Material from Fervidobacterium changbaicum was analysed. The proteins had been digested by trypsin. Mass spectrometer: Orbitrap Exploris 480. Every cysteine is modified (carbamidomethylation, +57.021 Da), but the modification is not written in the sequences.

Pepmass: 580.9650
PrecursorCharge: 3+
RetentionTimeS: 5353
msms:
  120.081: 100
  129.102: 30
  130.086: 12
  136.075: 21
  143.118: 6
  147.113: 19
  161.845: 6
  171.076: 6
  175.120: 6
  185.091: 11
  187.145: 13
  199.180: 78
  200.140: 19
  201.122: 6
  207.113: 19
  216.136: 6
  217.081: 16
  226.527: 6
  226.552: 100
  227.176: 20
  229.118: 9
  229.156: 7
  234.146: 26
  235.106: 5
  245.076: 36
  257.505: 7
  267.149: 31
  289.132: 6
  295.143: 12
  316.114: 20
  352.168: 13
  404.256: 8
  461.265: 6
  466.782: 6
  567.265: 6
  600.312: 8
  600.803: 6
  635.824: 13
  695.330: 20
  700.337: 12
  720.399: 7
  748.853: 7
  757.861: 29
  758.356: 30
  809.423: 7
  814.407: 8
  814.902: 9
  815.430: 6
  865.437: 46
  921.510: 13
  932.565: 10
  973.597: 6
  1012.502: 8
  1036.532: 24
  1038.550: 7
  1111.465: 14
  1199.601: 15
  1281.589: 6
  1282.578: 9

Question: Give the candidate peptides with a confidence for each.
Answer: LLDEAYDFVRDVASK
Est. probability: 0.99
Next best: none close

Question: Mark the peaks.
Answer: 147.113: y(1), 234.146: y(2), 404.256: y(4), 921.510: y(8), 461.265: y(8)++, 1036.532: y(9), 1199.601: y(10), 600.312: y(10)++, 635.824: y(11)++, 700.337: y(12)++, 757.861: y(13)++, 814.407: y(14)++, 227.176: b(2), 129.102: y(1)-H2O, 130.086: y(1)-NH3, 216.136: y(2)-H2O, 748.853: y(13)-H2O++, 199.180: a(2), 201.122: internal LD-CO, 207.113: internal AY-CO, 217.081: internal DE-CO, 229.118: internal LD, 235.106: internal AY, 245.076: internal DE, 316.114: internal DEA, 120.081: Imm-F, 136.075: Imm-Y, 758.356: y(13)++ iso1, 814.902: y(14)++ iso1

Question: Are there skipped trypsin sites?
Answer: n = 1; after R10.